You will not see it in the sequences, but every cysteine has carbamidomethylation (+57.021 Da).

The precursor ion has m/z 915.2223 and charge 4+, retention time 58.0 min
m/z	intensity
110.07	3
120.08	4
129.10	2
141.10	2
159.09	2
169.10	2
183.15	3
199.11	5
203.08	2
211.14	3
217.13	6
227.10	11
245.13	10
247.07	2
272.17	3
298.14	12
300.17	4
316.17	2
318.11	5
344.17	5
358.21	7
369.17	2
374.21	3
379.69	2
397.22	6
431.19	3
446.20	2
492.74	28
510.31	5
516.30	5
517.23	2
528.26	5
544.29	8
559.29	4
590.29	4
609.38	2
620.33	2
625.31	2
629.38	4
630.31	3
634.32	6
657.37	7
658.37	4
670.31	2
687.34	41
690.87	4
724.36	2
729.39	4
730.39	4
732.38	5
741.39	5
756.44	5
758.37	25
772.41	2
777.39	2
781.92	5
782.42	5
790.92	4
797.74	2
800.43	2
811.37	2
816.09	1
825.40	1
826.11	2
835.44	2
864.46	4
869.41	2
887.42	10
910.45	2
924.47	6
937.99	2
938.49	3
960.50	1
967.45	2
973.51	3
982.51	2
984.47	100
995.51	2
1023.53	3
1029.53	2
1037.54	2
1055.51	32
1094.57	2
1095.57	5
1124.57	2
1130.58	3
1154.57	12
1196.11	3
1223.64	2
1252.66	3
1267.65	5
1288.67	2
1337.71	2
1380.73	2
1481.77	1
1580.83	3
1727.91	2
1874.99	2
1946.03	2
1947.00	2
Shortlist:
* FPIWIVGSETHLTVFFAKDMALVAPEAPSEQAR (95%)
Calculated monoisotopic mass: 3656.8701 Da | Cleavages seen: 24 of 32 | Taxon: Homo sapiens | Precursor neutral mass: 3656.860 Da | Stretches of unproven order: F1-P2, G7-E9, K18-D19, M20-A21, S29-E30, Q31-R33
Fragment annotation:
110.07,H immonium
120.08,F immonium
141.10,internal-AP-CO
159.09,W immonium
169.10,internal-AP
183.15,internal-PI-CO
199.11,internal-PE-CO
203.08,internal-MA
211.14,internal-PI
217.13,a2
227.10,internal-PE
245.13,b2
247.07,internal-DM
272.17,internal-IW-CO
298.14,internal-APE
300.17,internal-IW
316.17,internal-MAL
318.11,internal-DMA
344.17,y6++
358.21,b3
369.17,internal-APEA
374.21,y3
379.69,y7++
397.22,internal-PIW
431.19,internal-DMAL
446.20,internal-AKDM
492.74,y9++
510.31,internal-PIWI
516.30,a4
528.26,y10++
544.29,b4
590.29,y5
629.38,a5
634.32,b11++
657.37,b5
670.31,y6-NH3
687.34,y6
690.87,b12++
730.39,b19+++
732.38,b13-H2O++
741.39,b13++
756.44,b6
758.37,y7
781.92,b14-H2O++
782.42,b14-H2O++ M+1
790.92,b14++
797.74,b21+++
835.44,b22+++
864.46,b15++
869.41,y8-H2O
887.42,y8
937.99,b16++
938.49,b16++ M+1
967.45,y9-NH3
973.51,b17++
984.47,y9
1023.53,b28+++
1029.53,b9
1055.51,y10
1130.58,b10
1154.57,y11
1196.11,b21++
1252.66,b22++
1337.71,b24++
1380.73,b12
1481.77,b13
1580.83,b14
1727.91,b15
1874.99,b16
1946.03,b17

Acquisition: Species: Homo sapiens. Enzymatic digestion was performed using trypsin. The data were collected using HCD fragmentation.